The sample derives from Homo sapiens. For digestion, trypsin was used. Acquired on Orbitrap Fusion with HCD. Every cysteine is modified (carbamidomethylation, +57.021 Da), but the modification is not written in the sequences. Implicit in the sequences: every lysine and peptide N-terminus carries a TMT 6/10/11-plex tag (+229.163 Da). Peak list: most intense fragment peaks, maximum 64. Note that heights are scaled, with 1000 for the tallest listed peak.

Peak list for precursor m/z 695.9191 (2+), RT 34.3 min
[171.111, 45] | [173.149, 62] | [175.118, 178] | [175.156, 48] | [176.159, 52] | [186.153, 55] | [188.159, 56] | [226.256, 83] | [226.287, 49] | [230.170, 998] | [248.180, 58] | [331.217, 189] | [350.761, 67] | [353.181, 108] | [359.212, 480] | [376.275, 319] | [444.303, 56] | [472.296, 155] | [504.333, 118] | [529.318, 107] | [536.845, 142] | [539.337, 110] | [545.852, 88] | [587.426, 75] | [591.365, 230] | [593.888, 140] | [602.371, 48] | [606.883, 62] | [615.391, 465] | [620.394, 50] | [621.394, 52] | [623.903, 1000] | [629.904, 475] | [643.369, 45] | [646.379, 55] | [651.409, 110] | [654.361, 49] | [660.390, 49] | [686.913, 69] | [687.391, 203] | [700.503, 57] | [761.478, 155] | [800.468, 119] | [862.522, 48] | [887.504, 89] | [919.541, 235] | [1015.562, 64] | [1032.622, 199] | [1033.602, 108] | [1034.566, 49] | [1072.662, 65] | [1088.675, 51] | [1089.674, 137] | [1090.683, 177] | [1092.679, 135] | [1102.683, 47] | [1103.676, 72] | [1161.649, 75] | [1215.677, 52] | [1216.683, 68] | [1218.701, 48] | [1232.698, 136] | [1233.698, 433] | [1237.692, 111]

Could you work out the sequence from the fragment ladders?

The neutral mass of the precursor (m/z 695.9191, 2+) is 1389.824 Da.

y fragments, read from the C-terminus, starting with one water and one proton (19.018):
y1 376.275: +357.257 = K(+229.16)
y2 504.333: +128.058 = Q
y3 591.365: +87.032 = S
y5 761.478: +170.113 = a gap consistent with A + V, or G + L/I
y6 862.522: +101.044 = T
y7 919.541: +57.019 = G
y8 1032.622: +113.081 = L/I
From: last y ion; to: whole peptide (MH+); difference: 358.21 = E with the terminal +229.16

The b ions, taken from the N-terminus, build up from a proton (1.007):
b1 359.212: +358.205 = E with the terminal +229.16
b2 472.296: +113.084 = L/I
b3 529.318: +57.022 = G
b5 687.391: +158.073 = a gap consistent with A + S, or G + T
b6 800.468: +113.077 = L/I
b7 887.504: +87.036 = S
b8 1015.562: +128.058 = Q
What is left from the last b ion to MH+ less water: 357.26 = K(+229.16)

Joining the ladders at b 687.391 and y 761.478: 57.03 = G

Matched to ELGTGLSQK, 1389.823 Da calc. These steps cannot tell L from I.

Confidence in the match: 0.99
Identified fragments: 230.170 [tag ion]; 331.217 [a1]; 359.212 [b1]; 376.275 [y1]; 444.303 [a2]; 472.296 [b2]; 504.333 [y2]; 529.318 [b3]; 591.365 [y3]; 686.913 [parent-H2O++]; 687.391 [b5]; 761.478 [y5]; 800.468 [b6]; 862.522 [y6]; 887.504 [b7]; 919.541 [y7]; 1015.562 [b8]; 1032.622 [y8]